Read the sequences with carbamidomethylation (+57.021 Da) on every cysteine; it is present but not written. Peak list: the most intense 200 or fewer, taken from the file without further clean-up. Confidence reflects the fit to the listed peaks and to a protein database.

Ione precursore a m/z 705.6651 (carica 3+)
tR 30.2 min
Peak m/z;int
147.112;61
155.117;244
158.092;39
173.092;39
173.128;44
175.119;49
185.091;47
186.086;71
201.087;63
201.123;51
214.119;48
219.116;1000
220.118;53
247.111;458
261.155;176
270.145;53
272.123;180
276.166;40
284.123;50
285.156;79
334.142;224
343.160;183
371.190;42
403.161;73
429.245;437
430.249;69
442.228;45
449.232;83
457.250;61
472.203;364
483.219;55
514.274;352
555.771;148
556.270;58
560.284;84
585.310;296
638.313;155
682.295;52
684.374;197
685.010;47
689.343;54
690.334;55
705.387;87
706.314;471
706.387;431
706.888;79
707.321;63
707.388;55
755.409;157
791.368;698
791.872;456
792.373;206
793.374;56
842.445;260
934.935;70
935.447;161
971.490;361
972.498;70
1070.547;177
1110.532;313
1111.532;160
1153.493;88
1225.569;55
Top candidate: M(+15.99)VSSLPSTADPSHQTMPANK - probable
Modifications: oxidation on M1; Molecular formula: C87H143N25O32S2; Theoretical neutral mass: 2113.9772 Da; Error: -1.8 ppm; Share of listed intensity explained: 54%; Backbone bonds with an ion: 9 of 19; Protein: SPATS2-like protein (SPATS2L, Q9NUQ6); Organism: Homo sapiens; Measured neutral mass: 2113.973 Da; Order taken from the database: M1-V2, S4-L5, P6-A9, P11-T15, P17-A18
Interpreted peaks: 219.116 (a2), 791.368 (y15^2), 247.111 (b2), 791.872 (y15^2+i), 429.245 (y4), 472.203 (internal PSTAD), 1110.532 (y10), 334.142 (b3), 792.373 (y15^2+2i), 261.155 (y2), 1111.532 (y10+i), 555.771 (y10^2), 560.284 (y5), 403.161 (b4-18), 186.086 (internal AN), 934.935 (y18^2), 430.249 (y4+i), 147.112 (y1), 556.270 (y10^2+i), 1225.569 (y11), 270.145 (b3-64), 220.118 (a2+i), 682.295 (internal PSHQTM), 201.123 (internal SL), 284.123 (internal ADP), 185.091 (internal PS), 173.128 (internal SL-28), 173.092 (internal TA), 158.092 (internal AN-28)

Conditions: This one is from Homo sapiens. Sample conditions: strain: M9-ENL1; material: cell lysate; extract: neutravidin pull-down with biotinylated micheliolide probe. Digestion of the proteins employed trypsin. Acquisition: HCD on Q Exactive Plus.